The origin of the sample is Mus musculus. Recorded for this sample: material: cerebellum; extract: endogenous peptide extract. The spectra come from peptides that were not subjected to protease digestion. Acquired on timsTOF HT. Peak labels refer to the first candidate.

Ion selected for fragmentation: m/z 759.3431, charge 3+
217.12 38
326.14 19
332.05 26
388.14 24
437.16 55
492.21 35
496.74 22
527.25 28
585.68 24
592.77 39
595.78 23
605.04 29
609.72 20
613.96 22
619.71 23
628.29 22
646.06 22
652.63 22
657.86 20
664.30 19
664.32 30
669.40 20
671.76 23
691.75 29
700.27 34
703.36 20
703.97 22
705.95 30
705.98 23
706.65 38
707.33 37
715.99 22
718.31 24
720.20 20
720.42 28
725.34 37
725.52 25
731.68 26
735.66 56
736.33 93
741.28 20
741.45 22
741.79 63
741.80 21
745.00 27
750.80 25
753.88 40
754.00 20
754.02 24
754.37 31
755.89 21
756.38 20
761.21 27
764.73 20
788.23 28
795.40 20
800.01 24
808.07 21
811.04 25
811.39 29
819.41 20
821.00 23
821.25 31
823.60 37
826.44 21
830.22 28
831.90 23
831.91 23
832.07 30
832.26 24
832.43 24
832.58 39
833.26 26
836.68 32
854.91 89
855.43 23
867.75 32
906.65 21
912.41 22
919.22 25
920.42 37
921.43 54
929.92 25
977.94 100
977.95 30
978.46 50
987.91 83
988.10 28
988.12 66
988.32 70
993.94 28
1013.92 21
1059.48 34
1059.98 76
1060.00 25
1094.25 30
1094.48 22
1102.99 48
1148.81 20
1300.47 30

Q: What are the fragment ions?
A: [(437.16, "b(4)"), (496.74, "y(8)++"), (527.25, "y(4)"), (664.30, "y(5)"), (706.65, "y(18)+++"), (735.66, "y(19)+++"), (753.88, "y(13)++"), (811.39, "y(14)++"), (854.91, "y(15)++"), (920.42, "y(16)++"), (977.94, "y(17)++"), (1059.48, "y(18)++"), (1059.98, "y(18)++ M+1"), (1094.48, "y(19)-NH3++"), (1102.99, "y(19)++")]

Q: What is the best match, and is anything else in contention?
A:
  ASYDMSDSGKLESLQHHEEL: 99%